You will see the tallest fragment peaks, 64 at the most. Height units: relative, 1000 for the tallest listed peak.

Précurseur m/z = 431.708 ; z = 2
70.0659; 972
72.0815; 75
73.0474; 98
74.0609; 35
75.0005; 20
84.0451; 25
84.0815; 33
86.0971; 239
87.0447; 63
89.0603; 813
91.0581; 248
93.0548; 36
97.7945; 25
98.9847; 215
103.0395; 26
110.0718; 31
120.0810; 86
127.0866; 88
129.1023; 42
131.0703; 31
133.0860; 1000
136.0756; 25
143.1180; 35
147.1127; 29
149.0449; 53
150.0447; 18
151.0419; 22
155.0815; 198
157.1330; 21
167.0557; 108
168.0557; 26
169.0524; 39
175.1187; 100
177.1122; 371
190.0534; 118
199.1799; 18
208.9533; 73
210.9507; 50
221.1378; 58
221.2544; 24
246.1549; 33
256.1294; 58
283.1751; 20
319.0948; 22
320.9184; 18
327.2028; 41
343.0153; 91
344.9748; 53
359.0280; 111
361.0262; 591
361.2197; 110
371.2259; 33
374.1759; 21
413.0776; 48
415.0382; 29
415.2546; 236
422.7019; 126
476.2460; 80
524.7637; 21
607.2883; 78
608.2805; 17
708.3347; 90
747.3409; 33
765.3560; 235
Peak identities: {"175.1187": "y1", "607.2883": "y5", "256.1294": "b3", "422.7019": "prec-18^2", "70.0659": "immonium P", "72.0815": "immonium V"}
Leading candidate: SAPSMVDR, low

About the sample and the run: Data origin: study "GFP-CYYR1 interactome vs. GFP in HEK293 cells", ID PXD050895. Sample origin: Homo sapiens. Sample conditions: strain: HEK293; material: cell lysate; extract: GFP-Trap affinity pull-down. Proteolysis: trypsin. Mass spectrometer: Q Exactive HF-X. Fragmentation method: HCD.